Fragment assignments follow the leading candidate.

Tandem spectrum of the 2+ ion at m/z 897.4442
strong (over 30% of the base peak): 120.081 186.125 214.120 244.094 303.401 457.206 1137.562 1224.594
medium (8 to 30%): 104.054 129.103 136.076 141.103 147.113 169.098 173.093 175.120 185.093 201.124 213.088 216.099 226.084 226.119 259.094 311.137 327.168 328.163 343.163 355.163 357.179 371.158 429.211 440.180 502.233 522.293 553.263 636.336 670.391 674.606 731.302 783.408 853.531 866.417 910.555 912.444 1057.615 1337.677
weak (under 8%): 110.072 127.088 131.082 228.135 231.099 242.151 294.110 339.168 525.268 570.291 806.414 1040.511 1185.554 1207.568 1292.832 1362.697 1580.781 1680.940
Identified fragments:
1224.594: y10+
1137.562: y9+
186.125: a2+
244.094: int NE
457.206: b4+
214.120: b2+
120.081: F immonium
357.179: int NEI
328.163: b3+
1337.677: y11+
912.444: y7+
216.099: int NE-CO
783.408: y6+
129.103: y1-H2O+
226.119: int PQ
355.163: int PQE
147.113: y1+
343.163: int VNE
440.180: b4-NH3+
636.336: y5+
731.302: int PQEFND
226.084: int NE-H2O
522.293: y4+
185.093: int SP
429.211: a4+
502.233: int PQEF
311.137: b3-NH3+
553.263: b5-NH3+
201.124: int IS
1040.511: y8+
1207.568: y10-NH3+
570.291: b5+
339.168: int NEI-H2O
Top candidate: NVNEISPQEFNDLFK 99%
Monoisotopic mass: 1792.8632 Da; Precursor mass error: +5.9 ppm; Share of listed intensity explained: 67%; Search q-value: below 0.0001; Precursor neutral mass: 1792.874 Da; Order taken from the database: N1-V2, D12-F14

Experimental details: Derived from Drosophila melanogaster. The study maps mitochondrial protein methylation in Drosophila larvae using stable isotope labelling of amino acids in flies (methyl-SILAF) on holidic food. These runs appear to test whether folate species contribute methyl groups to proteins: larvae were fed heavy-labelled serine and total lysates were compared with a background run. enzyme=trypsin. Method used for fragmentation: HCD.